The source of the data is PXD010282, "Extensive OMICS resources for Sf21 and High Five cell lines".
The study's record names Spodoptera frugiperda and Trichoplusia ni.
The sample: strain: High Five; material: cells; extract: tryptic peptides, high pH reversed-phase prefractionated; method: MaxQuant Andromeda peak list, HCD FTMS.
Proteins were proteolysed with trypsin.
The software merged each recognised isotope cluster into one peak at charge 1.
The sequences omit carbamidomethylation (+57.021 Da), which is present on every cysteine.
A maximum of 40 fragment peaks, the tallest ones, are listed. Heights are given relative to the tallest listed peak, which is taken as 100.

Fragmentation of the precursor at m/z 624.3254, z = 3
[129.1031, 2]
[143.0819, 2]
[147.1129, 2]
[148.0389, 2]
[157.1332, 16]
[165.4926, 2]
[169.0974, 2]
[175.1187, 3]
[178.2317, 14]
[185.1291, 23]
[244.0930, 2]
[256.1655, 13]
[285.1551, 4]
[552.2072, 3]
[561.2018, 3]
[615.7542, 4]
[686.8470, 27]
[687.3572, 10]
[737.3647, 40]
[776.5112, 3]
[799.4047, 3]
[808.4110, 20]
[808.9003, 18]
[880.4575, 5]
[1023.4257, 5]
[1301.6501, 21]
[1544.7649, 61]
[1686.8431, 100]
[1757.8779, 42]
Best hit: IAAAATAEENLETRPTGR
Confidence: 0.90
Mods: none
Calculated monoisotopic mass: 1869.9545 Da
Mass error: -0.0 ppm
Bonds covered: 8 of 17
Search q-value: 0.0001
Protein: Actin-related protein 5 (LOC113492746, A0A7E5VD32)
Neutral mass: 1869.954 Da
Peak labels:
[129.1031, 2] [?]
[143.0819, 2] [int(AA)]
[147.1129, 2] [?]
[148.0389, 2] [?]
[157.1332, 16] [a2]
[165.4926, 2] [?]
[169.0974, 2] [?]
[175.1187, 3] [y1]
[178.2317, 14] [?]
[185.1291, 23] [b2]
[244.0930, 2] [int(EN)]
[256.1655, 13] [b3]
[285.1551, 4] [int(AAAA)]
[552.2072, 3] [?]
[561.2018, 3] [?]
[615.7542, 4] [?]
[686.8470, 27] [y12^2]
[687.3572, 10] [?]
[737.3647, 40] [y13^2]
[776.5112, 3] [?]
[799.4047, 3] [y7-NH3]
[808.4110, 20] [y15^2]
[808.9003, 18] [?]
[880.4575, 5] [?]
[1023.4257, 5] [?]
[1301.6501, 21] [y11]
[1544.7649, 61] [y14]
[1686.8431, 100] [y16]
[1757.8779, 42] [y17]